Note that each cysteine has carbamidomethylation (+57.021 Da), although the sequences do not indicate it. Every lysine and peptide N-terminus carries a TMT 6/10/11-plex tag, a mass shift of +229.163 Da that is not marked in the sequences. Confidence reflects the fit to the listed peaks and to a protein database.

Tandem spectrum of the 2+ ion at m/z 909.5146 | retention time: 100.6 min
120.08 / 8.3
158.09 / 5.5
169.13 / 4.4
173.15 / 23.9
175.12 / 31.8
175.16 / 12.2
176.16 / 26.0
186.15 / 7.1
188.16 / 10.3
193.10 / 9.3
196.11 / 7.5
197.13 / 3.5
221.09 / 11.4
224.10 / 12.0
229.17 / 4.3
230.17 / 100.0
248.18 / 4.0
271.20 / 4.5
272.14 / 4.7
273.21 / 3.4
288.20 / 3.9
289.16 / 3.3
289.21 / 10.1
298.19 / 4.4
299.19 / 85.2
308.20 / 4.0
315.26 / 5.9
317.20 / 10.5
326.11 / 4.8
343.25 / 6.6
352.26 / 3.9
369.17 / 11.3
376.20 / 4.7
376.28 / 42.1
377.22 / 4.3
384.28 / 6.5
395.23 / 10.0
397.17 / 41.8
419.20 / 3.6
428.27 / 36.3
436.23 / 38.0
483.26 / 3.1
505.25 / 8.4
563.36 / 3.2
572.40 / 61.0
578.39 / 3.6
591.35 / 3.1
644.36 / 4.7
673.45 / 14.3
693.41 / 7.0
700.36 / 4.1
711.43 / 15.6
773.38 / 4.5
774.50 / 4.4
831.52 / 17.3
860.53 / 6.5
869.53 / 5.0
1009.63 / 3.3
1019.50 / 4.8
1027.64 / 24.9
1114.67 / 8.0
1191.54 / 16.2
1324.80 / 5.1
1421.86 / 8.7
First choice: S[Phospho]PPLSPVGTTPVK - high, 99%
Formula: C74[13C]8H139N16[15N]2O25P | Explained intensity: 45% | Bond coverage: 9 of 12 | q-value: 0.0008 | Protein: Ashwin (Q922M7) | Protein's organism: Mus musculus | Measured neutral mass: 1817.015 Da
Ion assignments: y1 376.28, y3 572.40, y4 673.45, y5 774.50, y6 831.52, y8 1027.64, y9 1114.67, y11 1324.80, y12 1421.86, y12^2+ 711.43, b1 397.17, y8-H2O 1009.63, b5-H3PO4 693.41, b5-H2O 773.38, a1 369.17, p-H3PO4^2+ 860.53, int. PPL 308.20, int. PPLS 395.23, int. PPLSPV 591.35, intact tag 230.17

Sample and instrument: The analysed material came from Mus musculus. Sample conditions: material: cultured cortical neurons; time: 14-15 days in vitro; medium: Basal Medium Eagle with B-27, FBS, glucose, L-glutamine; extract: phosphopeptide enrichment; mixed conditions: control vector (channels 126-128C) and Slk knockdown shRNA (channels 129N-131). Digestion: trypsin. The spectra come from Q Exactive, and fragmentation was by HCD.